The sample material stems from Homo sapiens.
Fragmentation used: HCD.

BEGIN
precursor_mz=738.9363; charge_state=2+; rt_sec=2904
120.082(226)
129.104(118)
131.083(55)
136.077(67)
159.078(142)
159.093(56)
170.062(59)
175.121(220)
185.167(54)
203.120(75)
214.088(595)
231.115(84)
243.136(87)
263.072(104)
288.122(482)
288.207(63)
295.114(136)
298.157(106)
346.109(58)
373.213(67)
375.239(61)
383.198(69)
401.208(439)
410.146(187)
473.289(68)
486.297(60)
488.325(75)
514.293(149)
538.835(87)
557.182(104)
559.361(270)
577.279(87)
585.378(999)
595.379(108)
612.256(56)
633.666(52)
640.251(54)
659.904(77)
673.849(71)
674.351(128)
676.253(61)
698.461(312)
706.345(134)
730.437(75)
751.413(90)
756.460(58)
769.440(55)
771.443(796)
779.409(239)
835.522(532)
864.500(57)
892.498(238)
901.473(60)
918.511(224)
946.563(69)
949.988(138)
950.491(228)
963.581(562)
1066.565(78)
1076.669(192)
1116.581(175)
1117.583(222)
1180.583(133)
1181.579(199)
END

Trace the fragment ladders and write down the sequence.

The precursor appears at m/z 738.9363 with charge 2+; its neutral mass is 1475.858 Da.

Stepping through the y ions from the C-terminus, beginning from water plus a proton (19.018):
y1 175.121: +156.103 = R
y2 288.207: +113.086 = L/I
y3 375.239: +87.032 = S
y4 488.325: +113.086 = L/I
y5 585.378: +97.053 = P
y6 698.461: +113.083 = L/I
y7 835.522: +137.061 = H
y8 963.581: +128.059 = Q
y9 1076.669: +113.088 = L/I
The gap from the last y ion to the whole peptide (MH+) is 400.20, which corresponds to an open gap

b ions: N-terminus first, starting mass one proton (1.007):
b2 159.078: +158.071 = a gap that fits A + S, or G + T (order open)
b3 288.122: +129.044 = E
b4 401.208: +113.086 = L/I
b5 514.293: +113.085 = L/I
b7 779.409: +265.116 = a gap that fits H + Q (order open)
b8 892.498: +113.089 = L/I

Reading, N- to C-terminus: [158.071 Da]ELLQHLPLSLR (unresolved stretches are given as masses). Leu and Ile weigh the same, so both are written L.

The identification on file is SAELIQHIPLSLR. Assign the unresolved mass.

158.071 Da is SA, whose residues add up to 158.069.
The peptide's calculated mass is 1475.846 Da.

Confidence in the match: very high, 99%
What each peak is: 585.378 (y5), 963.581 (y8), 835.522 (y7), 288.122 (b3), 401.208 (b4), 698.461 (y6), 779.409 (b7), 892.498 (b8), 175.121 (y1), 1076.669 (y9), 514.293 (b5), 159.078 (b2), 595.379 (y10^2), 751.413 (a7), 243.136 (internal EL), 538.835 (y9^2), 659.904 (y11^2), 488.325 (y4), 946.563 (y8-NH3), 383.198 (b4-H2O), 473.289 (y8-H2O^2), 373.213 (a4), 288.207 (y2), 375.239 (y3), 486.297 (a5), 864.500 (a8), 131.083 (a2)